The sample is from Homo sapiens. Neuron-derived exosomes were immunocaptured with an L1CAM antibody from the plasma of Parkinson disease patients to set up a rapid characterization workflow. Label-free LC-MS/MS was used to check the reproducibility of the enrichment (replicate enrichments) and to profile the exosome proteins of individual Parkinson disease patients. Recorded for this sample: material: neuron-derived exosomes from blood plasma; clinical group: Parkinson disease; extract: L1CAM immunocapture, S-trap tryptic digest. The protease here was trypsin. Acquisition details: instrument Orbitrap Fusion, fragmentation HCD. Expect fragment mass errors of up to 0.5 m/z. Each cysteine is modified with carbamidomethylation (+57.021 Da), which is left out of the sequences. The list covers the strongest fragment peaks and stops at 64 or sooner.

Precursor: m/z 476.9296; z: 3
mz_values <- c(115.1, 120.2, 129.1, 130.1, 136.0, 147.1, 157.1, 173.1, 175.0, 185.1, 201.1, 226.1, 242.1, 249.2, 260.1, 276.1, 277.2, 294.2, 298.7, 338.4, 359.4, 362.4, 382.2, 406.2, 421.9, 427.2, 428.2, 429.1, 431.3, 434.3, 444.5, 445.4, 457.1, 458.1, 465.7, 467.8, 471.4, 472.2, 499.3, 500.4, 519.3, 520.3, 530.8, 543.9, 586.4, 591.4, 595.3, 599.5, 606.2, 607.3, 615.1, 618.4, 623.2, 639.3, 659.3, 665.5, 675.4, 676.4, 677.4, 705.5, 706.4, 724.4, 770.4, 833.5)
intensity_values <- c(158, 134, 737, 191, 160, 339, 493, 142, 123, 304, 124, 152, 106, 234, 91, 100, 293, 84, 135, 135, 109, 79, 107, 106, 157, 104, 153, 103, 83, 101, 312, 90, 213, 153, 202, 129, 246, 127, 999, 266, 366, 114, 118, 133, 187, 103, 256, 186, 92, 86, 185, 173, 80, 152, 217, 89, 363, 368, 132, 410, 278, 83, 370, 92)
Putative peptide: RVTAAPQSVCALR
Confidence in the match: almost certain, 99%
Formula: C59H105N21O18S
Explained intensity: 37%
Backbone bonds with an ion: 8 of 12
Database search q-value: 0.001
Precursor neutral mass: 1427.767 Da
Cleavage: one end was not made by the enzyme
Fragment ions:
mz,ion
129.1,a1
157.1,y1-H2O
175.0,y1
298.7,b6(2+)
359.4,y3
362.4,b7(2+)
406.2,b8(2+)
428.2,b4
465.7,y8(2+)
499.3,b5
500.4,b5 iso1
519.3,y4
520.3,y4 iso1
618.4,y5
705.5,y6
724.4,b7
833.5,y7